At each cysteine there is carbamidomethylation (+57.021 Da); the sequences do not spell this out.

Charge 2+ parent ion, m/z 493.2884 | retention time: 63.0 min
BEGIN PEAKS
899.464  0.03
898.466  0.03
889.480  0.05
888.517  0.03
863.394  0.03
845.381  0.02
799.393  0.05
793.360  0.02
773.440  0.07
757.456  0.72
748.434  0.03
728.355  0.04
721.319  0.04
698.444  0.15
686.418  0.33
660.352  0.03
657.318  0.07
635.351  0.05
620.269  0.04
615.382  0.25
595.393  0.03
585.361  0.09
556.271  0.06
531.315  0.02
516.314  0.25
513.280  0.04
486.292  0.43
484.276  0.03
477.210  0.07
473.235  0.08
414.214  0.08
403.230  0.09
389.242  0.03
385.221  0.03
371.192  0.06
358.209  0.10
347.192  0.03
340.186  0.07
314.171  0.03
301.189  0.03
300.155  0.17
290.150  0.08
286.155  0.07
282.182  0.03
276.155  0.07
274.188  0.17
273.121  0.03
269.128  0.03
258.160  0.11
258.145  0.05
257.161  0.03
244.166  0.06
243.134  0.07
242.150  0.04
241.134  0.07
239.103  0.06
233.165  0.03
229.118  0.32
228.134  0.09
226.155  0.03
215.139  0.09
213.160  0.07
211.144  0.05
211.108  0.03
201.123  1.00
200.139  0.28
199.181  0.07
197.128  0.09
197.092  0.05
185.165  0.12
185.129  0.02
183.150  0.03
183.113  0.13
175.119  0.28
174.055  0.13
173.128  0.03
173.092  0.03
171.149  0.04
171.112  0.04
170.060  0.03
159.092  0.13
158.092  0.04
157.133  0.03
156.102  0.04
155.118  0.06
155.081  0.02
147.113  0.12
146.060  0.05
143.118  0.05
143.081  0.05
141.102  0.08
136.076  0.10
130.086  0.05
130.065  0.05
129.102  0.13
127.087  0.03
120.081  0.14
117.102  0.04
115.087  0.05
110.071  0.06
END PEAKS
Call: DIAAVLEVR
Reliability: high, 99%
Mods: none | Elemental formula: C43H76N12O14 | Precursor error: +1.9 ppm | Backbone bonds with an ion: 7 of 8 | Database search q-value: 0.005 | Protein match: Desulfoferrodoxin (GQ588_04810, A0A857DIH4) | Protein positions: 106-114 | Taxon: Dehalobacter restrictus | Precursor neutral mass: 984.562 Da | Peptide ends: one end was not made by the enzyme | Stretches of unproven order: D1-I2
Fragment matches: 201.123 -> a(2) | 757.456 -> y(7) | 686.418 -> y(6) | 229.118 -> b(2) | 175.119 -> y(1) | 615.382 -> y(5) | 516.314 -> y(4) | 300.155 -> b(3) | 274.188 -> y(2) | 185.165 -> VL-CO internal | 215.139 -> LE-CO internal | 403.230 -> y(3) | 243.134 -> LE internal | 213.160 -> VL internal | 371.192 -> b(4) | 115.087 -> AA-CO internal | 143.118 -> AV-CO internal | 143.081 -> AA internal | 242.150 -> AAV internal | 171.112 -> AV internal | 158.092 -> y(1)-NH3 | 157.133 -> IA-CO internal | 211.108 -> b(2)-H2O | 257.161 -> y(2)-NH3 | 385.221 -> y(3)-H2O | 185.129 -> IA internal

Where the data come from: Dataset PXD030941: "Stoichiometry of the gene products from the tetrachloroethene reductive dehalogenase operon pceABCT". Organism: Dehalobacter restrictus. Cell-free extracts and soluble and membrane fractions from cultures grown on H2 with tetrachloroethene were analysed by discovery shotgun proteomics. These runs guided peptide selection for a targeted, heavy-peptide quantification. Proteins were proteolysed with trypsin. Instrument: Orbitrap Exploris 480, HCD.